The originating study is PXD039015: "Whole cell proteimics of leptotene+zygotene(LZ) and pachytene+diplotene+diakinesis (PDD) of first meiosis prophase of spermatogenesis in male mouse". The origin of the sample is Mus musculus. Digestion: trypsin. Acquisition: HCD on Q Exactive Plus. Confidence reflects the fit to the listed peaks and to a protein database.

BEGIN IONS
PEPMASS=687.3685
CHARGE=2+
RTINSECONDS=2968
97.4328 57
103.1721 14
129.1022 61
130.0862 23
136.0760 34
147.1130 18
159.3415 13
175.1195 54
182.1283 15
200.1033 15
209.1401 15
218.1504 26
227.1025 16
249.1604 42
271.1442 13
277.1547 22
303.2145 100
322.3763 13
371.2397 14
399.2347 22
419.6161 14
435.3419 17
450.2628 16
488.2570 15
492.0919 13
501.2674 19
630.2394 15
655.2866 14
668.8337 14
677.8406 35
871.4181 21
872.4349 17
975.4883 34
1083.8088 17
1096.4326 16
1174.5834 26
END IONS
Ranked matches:
#1 KAGAAPMETVDKR 90%
Mods: none; Molecular formula: C57H100N18O19S; Calculated mass: 1372.7133 Da; Mass error: +6.7 ppm; Taxon: Mus musculus; Neutral mass: 1372.722 Da
What each peak is: y(1) at 175.12, y(2) at 303.21, y(8) at 975.49, y(8)(2+) at 488.26, y(11) at 1174.58, b(5) at 399.23, b(2)-18 at 182.13, a(5) at 371.24, internal AGA at 200.10